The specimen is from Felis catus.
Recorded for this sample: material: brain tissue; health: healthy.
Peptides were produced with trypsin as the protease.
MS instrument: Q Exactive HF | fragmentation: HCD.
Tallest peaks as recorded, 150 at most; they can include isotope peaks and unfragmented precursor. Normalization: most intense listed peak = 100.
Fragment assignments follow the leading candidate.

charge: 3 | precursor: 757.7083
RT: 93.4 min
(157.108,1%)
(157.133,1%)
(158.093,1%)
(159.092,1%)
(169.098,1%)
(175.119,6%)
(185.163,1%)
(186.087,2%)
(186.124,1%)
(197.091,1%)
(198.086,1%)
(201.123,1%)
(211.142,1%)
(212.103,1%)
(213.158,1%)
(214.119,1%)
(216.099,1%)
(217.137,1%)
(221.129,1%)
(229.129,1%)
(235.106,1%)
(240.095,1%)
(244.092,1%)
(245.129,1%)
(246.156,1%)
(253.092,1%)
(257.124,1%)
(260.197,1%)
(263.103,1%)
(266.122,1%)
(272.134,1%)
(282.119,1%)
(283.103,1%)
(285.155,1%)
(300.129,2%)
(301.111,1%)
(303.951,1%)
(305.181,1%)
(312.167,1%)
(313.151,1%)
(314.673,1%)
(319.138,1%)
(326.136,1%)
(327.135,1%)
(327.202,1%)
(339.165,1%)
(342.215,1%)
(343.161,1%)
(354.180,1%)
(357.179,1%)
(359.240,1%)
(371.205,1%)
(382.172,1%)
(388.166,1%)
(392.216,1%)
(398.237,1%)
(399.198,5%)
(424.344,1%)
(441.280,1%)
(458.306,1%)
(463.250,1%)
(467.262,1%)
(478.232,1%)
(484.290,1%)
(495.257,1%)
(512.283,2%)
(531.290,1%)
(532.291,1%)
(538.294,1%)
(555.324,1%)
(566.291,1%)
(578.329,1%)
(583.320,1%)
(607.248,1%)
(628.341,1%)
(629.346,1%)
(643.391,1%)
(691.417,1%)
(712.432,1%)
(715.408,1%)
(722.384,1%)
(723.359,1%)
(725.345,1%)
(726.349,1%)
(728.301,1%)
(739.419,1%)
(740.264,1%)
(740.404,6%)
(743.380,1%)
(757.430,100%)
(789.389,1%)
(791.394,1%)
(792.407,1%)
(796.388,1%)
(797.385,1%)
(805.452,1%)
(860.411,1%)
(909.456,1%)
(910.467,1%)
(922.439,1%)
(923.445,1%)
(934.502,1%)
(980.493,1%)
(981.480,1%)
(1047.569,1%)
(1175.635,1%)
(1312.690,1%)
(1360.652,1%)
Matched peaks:
mz,ion
260.197,y2
578.329,y5
691.417,y6
805.452,y7
934.502,y8
1047.569,y9
1175.635,y10
1312.690,y11
214.119,b2
343.161,b3
197.091,b2-NH3
326.136,b3-NH3
186.124,a2
159.092,imm(W)
Peptide candidates:
  VNESTQNWHQLENIGNFIK: probable
Formula: C100H151N29O32 | Intensity explained: 4% | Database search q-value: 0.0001 | Source protein: Calponin (CNN1, A0ABI7ZW27) | Location: 98-116 | Observed mass: 2270.103 Da